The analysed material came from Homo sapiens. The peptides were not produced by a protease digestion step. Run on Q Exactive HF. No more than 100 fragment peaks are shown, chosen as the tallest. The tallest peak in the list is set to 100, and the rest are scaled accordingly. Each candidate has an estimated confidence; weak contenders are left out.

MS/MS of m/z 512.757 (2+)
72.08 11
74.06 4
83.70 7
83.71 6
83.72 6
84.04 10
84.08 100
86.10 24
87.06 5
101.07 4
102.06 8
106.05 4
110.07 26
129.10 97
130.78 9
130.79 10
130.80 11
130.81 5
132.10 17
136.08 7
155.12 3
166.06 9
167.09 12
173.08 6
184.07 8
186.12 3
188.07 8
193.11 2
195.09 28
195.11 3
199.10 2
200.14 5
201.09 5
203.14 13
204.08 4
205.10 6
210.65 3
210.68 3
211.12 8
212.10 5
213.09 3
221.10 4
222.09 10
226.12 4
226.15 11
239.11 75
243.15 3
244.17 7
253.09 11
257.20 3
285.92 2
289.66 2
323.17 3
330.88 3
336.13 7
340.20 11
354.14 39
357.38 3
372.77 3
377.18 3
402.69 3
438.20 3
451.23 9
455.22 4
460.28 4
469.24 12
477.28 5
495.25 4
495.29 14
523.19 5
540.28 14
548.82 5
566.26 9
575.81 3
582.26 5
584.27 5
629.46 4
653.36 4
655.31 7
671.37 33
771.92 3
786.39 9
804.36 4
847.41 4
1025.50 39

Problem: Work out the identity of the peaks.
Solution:
m/z 132.10: y1
m/z 203.14: y2
m/z 460.28: y4
m/z 671.37: y6
m/z 786.39: y7
m/z 239.11: b2
m/z 354.14: b3
m/z 653.36: y6-H2O
m/z 221.10: b2-H2O
m/z 336.13: b3-H2O
m/z 804.36: b7-H2O
m/z 402.69: b7-H2O 2+
m/z 74.06: a1
m/z 211.12: a2
m/z 340.20: internal PNK
m/z 455.22: internal DPNK
m/z 469.24: internal PNKE
m/z 540.28: internal PNKEA
m/z 84.04: imm(E-H2O)
m/z 84.08: imm(K-NH3)
m/z 86.10: imm(L/I)
m/z 87.06: imm(N)
m/z 102.06: imm(E)
m/z 110.07: imm(H)

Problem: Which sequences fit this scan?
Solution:
#1 THDPNKEAL (very strong, 99%)

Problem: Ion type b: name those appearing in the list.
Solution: b2 and b3.

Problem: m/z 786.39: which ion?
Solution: Ion: y7. m/z: 786.39. Corresponds to the last 7 residues (DPNKEAL), charge 1+.